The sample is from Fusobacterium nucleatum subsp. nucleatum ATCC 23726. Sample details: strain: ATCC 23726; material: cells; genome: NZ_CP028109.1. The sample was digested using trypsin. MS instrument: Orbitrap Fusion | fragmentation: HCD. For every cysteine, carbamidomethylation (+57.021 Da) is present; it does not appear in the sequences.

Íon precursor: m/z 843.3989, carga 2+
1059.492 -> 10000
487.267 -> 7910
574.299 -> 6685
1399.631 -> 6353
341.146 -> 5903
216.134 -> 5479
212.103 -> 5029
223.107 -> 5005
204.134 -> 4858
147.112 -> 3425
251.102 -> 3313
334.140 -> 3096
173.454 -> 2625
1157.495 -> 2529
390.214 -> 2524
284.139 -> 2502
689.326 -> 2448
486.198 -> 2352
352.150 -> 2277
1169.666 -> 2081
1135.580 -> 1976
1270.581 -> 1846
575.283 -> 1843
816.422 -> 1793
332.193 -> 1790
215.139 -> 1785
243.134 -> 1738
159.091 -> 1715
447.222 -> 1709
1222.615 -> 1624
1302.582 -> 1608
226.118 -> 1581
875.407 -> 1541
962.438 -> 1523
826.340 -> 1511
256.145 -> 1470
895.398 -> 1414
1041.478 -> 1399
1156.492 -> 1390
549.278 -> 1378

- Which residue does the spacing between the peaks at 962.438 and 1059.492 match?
  Gap 97.054: proline (P), residue mass 97.053.

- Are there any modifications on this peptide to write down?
  Modifications to report: none.

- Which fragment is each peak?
  147.11	y1 +K
204.13	y2 +G
390.21	y3 +W
487.27	y4 +P
574.30	y5 +S
689.33	y6 +D
875.41	y7 +W
962.44	y8 +S
1059.49	y9 +P
1302.58	y11 +NE
1399.63	y12 +P
1041.48	y9-H2O
212.10	int(PN)
216.13	int(SK)
256.15	int(PW-CO)
284.14	int(PW)
341.15	int(PNE)
486.20	int(PSWD)
159.09	immonium W

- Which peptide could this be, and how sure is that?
  ASKPNEPSWDSPWGK
Posterior probability: 0.99

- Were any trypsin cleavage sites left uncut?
  There are none.

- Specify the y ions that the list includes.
  y1, y2, y3, y4, y5, y6, y7, y8, y9, y11 and y12.

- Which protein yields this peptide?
  Cysteine--tRNA ligase (cysS, Q8RIK9), residues 187 to 201.